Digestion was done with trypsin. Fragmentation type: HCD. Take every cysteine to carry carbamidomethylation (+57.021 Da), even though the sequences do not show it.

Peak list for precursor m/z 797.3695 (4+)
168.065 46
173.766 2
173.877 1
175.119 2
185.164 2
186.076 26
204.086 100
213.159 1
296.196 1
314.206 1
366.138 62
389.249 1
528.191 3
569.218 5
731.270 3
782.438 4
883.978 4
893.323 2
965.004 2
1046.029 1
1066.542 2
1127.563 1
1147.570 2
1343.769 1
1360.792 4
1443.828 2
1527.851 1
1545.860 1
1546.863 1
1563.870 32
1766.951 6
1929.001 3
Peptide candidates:
1. VITVQVAN[+1825.6610]FTLR | 90%
Modifications: an N-glycan of composition HexNAc5Hex5 on N8
Molecular formula: C132H220N22O67
Calculated mass: 3185.4484 Da
Precursor error: +0.1 ppm
Cleavages seen: 4 of 11
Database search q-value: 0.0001
Observed mass: 3185.449 Da
Residues the ladder does not order: V1-I2, V4-F9, T10-L11
Peak assignments: oxonium HexNAc = 204.086 | oxonium HexHexNAc = 366.138 | oxonium HexNAc-2H2O = 168.065 | Y1 = 1563.870 | oxonium HexNAc-H2O = 186.076 | Y2 = 1766.951 | Y0 = 1360.792 | Y1^2+ = 782.438 | Y2^2+ = 883.978 | Y3 = 1929.001 | oxonium Hex2HexNAc = 528.191 | a2 = 185.164 | Y3^2+ = 965.004 | y1 = 175.119 | b3 = 314.206 | b2 = 213.159 | y3 = 389.249 | Y4^2+ = 1046.029 | b3-18 = 296.196